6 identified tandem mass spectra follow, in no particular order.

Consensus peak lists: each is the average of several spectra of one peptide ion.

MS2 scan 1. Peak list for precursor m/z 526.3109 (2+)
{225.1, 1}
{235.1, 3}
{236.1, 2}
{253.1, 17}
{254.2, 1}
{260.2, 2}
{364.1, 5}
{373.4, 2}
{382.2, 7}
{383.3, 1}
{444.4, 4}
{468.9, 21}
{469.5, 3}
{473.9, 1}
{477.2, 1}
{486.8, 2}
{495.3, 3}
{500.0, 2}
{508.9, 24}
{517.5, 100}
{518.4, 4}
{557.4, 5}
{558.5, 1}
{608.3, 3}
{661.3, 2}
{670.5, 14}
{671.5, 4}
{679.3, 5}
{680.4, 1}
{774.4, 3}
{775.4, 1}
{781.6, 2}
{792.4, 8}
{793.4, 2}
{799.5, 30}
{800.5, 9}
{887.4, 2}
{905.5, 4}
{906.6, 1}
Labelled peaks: 260.2 is y2 | 444.4 is y4 | 557.4 is y5 | 670.5 is y6 | 799.5 is y7 | 468.9 is y8^2 | 253.1 is b2 | 382.2 is b3 | 495.3 is b4 | 608.3 is b5 | 679.3 is b6 | 792.4 is b7 | 905.5 is b8 | 781.6 is y7-H2O | 235.1 is b2-H2O | 364.1 is b3-H2O | 477.2 is b4-H2O | 661.3 is b6-H2O | 774.4 is b7-H2O | 225.1 is a2 | 517.5 is precursor-H2O^2 | 383.3 is b3 iso1 | 558.5 is y5 iso1 | 671.5 is y6 iso1 | 680.4 is b6 iso1 | 775.4 is b7-H2O iso1 | 793.4 is b7 iso1 | 800.5 is y7 iso1 | 906.6 is b8 iso1
Leading candidate: DHELLAIIK
Confidence: 99%
Monoisotopic mass: 1050.6073 Da; From protein: 10 kDa heat shock protein, mitochondrial (hsp10, O59804); Organism: Schizosaccharomyces pombe

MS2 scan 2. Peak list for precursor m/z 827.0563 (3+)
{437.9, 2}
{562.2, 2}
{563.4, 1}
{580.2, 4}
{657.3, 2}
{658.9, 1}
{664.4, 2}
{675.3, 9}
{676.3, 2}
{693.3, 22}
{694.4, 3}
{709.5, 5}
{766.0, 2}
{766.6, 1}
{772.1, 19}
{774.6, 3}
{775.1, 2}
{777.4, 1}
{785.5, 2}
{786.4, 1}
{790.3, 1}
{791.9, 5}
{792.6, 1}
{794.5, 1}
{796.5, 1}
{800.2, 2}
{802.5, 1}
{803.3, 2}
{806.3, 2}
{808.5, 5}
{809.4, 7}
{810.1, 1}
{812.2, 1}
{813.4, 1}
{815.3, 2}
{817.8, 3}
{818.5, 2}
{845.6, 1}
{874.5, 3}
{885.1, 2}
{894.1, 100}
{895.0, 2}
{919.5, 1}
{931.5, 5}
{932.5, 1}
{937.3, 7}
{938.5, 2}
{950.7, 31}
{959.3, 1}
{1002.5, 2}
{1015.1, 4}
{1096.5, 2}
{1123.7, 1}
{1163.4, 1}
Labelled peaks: 874.5 is y8 | 931.5 is y9 | 1002.5 is y10 | 772.1 is y15^2 | 894.1 is y17^2 | 950.7 is y18^2 | 1015.1 is y19^2 | 1096.5 is y20^2 | 580.2 is b5 | 693.3 is b6 | 937.3 is b8 | 562.2 is b5-H2O | 694.4 is b6 iso1 | 932.5 is y9 iso1
Leading candidate: GTEYEIPM(ox)PEGQEAGPITSEISK
Confidence: 99%
Monoisotopic mass: 2478.1472 Da; From protein: Branched-chain-amino-acid aminotransferase, mitochondrial (eca39, O14370); Organism: Schizosaccharomyces pombe

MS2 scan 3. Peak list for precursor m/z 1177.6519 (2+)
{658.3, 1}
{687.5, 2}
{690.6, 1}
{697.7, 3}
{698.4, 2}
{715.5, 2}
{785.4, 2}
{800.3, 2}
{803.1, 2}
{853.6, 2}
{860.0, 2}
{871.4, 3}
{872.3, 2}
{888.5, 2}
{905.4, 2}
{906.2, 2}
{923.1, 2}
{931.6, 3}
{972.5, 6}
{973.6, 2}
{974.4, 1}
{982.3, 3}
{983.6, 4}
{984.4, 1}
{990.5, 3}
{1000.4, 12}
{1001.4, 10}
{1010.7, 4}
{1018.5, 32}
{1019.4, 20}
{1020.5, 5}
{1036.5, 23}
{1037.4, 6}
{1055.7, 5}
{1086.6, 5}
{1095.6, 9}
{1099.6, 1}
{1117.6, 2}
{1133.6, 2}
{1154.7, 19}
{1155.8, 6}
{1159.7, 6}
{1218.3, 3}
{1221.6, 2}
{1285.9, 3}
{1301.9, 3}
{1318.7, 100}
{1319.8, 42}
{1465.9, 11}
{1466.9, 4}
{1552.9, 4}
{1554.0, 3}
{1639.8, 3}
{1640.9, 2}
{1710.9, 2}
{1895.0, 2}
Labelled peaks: 1010.7 is y9 | 1318.7 is y12 | 1465.9 is y13 | 1552.9 is y14 | 715.5 is b7 | 1036.5 is b10 | 1133.6 is b11 | 1301.9 is y12-NH3 | 698.4 is b7-NH3 | 785.4 is b8-NH3 | 871.4 is b9-H2O | 1018.5 is b10-H2O | 1037.4 is b10 iso1 | 1319.8 is y12 iso1 | 1466.9 is y13 iso1 | 1554.0 is y14 iso1
Leading candidate: IINTSDASSFPPNPILQVLTVK
Confidence: 90%
Monoisotopic mass: 2353.2893 Da; From protein: Replication factor A protein 1 (ssb1, Q92372); Organism: Schizosaccharomyces pombe

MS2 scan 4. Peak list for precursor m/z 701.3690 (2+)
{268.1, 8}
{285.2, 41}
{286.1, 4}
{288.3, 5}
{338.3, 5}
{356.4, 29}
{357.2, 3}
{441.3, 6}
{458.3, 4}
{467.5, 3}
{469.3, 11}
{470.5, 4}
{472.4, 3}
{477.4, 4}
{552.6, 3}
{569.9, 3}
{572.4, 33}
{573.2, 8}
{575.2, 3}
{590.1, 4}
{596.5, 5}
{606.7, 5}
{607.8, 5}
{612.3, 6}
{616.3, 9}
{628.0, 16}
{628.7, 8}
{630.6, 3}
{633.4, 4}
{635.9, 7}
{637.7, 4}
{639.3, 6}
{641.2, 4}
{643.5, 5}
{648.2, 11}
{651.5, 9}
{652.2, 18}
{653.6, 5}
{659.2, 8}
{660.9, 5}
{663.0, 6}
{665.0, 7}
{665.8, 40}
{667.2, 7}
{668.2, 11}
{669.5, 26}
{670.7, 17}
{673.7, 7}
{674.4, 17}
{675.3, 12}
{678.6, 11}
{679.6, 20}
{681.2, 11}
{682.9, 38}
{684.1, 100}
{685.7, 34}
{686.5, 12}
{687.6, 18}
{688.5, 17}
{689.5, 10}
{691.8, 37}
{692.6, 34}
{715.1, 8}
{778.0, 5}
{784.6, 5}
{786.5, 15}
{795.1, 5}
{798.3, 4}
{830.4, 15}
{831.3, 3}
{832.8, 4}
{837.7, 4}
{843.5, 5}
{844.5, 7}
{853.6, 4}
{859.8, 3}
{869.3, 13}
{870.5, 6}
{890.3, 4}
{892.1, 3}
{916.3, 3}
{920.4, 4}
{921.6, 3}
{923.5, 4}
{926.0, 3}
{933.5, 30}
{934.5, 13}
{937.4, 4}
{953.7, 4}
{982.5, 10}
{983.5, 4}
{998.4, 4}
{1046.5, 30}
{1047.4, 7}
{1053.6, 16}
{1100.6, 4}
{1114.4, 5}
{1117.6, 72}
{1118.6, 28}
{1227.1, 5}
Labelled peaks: 288.3 is y2 | 572.4 is y5 | 786.5 is y7 | 933.5 is y8 | 1046.5 is y9 | 1117.6 is y10 | 628.0 is y11^2 | 285.2 is b2 | 469.3 is b4 | 616.3 is b5 | 830.4 is b7 | 669.5 is y6-H2O | 1100.6 is y10-NH3 | 338.3 is b3-H2O | 831.3 is b7 iso1 | 934.5 is y8 iso1 | 1047.4 is y9 iso1 | 1118.6 is y10 iso1
Leading candidate: FHAIM(ox)VDNGLLR
Confidence: 99%
Monoisotopic mass: 1400.7235 Da; From protein: GMP synthase [glutamine-hydrolyzing] (gua2, Q9P772); Organism: Schizosaccharomyces pombe

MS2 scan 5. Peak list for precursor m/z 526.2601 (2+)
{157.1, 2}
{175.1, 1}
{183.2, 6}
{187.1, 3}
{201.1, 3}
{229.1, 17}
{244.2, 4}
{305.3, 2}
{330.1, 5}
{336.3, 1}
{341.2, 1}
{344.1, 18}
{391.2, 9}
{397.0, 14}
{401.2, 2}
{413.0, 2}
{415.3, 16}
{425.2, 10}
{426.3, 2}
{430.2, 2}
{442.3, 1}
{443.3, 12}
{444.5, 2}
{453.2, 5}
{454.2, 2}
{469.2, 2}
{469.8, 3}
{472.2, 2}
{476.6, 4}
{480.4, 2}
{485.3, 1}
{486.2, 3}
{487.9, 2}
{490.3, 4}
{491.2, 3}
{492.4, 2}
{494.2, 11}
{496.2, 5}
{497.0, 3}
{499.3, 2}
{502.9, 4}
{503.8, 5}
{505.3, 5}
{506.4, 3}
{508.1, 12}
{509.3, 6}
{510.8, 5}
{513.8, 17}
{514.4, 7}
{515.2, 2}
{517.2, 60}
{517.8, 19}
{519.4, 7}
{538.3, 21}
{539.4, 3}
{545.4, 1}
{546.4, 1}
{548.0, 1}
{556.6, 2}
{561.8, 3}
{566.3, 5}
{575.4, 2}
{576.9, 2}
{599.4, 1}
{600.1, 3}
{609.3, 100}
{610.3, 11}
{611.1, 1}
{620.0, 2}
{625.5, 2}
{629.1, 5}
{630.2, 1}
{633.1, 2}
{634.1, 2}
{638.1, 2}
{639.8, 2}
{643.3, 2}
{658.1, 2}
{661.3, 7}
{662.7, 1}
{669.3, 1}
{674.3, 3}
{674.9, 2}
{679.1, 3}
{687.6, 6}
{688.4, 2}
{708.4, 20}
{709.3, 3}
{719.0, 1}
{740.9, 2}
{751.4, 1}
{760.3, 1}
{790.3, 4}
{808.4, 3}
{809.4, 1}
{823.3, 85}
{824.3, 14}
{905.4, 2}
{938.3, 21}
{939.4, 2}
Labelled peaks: 244.2 is y2 | 391.2 is y3 | 538.3 is y4 | 609.3 is y5 | 708.4 is y6 | 823.3 is y7 | 938.3 is y8 | 229.1 is b2 | 344.1 is b3 | 443.3 is b4 | 661.3 is b6 | 808.4 is b7 | 425.2 is b4-H2O | 496.2 is b5-H2O | 643.3 is b6-H2O | 790.3 is b7-H2O | 201.1 is a2 | 486.2 is a5 | 517.2 is precursor-H2O^2 | 426.3 is b4-H2O iso1 | 539.4 is y4 iso1 | 610.3 is y5 iso1 | 709.3 is y6 iso1 | 809.4 is b7 iso1 | 824.3 is y7 iso1 | 939.4 is y8 iso1
Leading candidate: IDDVAM(ox)FPK
Confidence: 99%
Monoisotopic mass: 1050.5056 Da; From protein: Signal peptidase complex catalytic subunit sec11 (sec11, O74323); Organism: Schizosaccharomyces pombe

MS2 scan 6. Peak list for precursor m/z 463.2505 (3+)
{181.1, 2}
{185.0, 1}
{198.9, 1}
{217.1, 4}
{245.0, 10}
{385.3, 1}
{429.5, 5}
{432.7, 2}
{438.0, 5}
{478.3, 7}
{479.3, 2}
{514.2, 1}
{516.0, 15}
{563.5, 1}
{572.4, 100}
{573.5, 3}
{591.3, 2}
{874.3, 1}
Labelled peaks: 478.3 is y4 | 591.3 is y5 | 438.0 is y7^2 | 516.0 is y8^2 | 572.4 is y9^2 | 245.0 is b2 | 514.2 is b4 | 217.1 is a2 | 479.3 is y4 iso1
Leading candidate: DELRPWLSFPK
Confidence: 99%
Monoisotopic mass: 1386.7296 Da; From protein: Cytochrome B pre-mRNA-processing protein 6 (cbp6, O43089); Organism: Schizosaccharomyces pombe

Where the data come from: Sample origin: Schizosaccharomyces pombe. The data were collected using CID fragmentation. Fragment masses are of low resolution, good to about 0.5 m/z.